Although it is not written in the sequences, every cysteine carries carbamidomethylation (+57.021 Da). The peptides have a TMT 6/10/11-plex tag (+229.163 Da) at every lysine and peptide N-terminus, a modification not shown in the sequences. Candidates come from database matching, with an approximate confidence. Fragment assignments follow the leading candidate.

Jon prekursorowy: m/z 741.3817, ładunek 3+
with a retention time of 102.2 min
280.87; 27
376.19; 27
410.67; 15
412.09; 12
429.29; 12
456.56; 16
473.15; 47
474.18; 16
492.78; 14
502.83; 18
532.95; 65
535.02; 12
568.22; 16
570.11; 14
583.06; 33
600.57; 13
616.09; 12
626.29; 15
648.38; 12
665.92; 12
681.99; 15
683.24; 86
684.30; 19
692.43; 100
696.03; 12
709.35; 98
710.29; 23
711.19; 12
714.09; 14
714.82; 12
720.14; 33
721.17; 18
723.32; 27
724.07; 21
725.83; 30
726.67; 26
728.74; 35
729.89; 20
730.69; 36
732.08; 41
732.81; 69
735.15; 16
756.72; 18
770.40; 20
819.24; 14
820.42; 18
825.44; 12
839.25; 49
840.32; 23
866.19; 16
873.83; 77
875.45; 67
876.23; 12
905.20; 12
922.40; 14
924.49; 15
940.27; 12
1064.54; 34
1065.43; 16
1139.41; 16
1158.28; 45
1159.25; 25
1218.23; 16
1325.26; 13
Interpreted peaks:
- 376.19: y1 +K
- 626.29: y3 +YS
- 683.24: y4 +G
- 820.42: y5 +H
- 410.67: y5++
- 1064.54: y7 +PF
- 532.95: y7++
- 568.22: y8++ +A
- 692.43: y10++ +TF
- 875.45: y14++
- 473.15: b3 +GGE
- 570.11: b4 +P
- 724.07: b6 +PG
- 839.25: b7 +D
- 940.27: b8 +T
- 1158.28: b10 +FA
- 770.40: b13++ +PFH
- 474.18: b3 isotope
- 684.30: y4 isotope
- 840.32: b7 isotope
- 1065.43: y7 isotope
- 1159.25: b10 isotope
Rank 1: GGEPPGDTFAPFHGYSK
Reliability: 99%
Alternatives: n/a
Modified residues: only the fixed ones; Formula: C97[13C]8H150N22[15N]2O29; Theoretical neutral mass: 2221.1210 Da; Precursor mass error: +1.0 ppm; Explained intensity: 44%; Cleavages seen: 11 of 16; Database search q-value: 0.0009; Residues whose order the peaks leave open: G1-E3, P5-G6, P11-F12, Y15-S16

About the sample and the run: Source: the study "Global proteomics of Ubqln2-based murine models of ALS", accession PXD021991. Organisms in this study: Homo sapiens and Mus musculus. Recorded for this sample: material: hippocampus; tmt channels: Ubqln2 knockout and wild type littermates mixed; method: TMT10-plex SPS-MS3, Orbitrap Fusion; fraction: 7. Proteolysis was carried out with trypsin. The fragmentation method was CID. The fragment scans are low resolution (about ±0.5 m/z).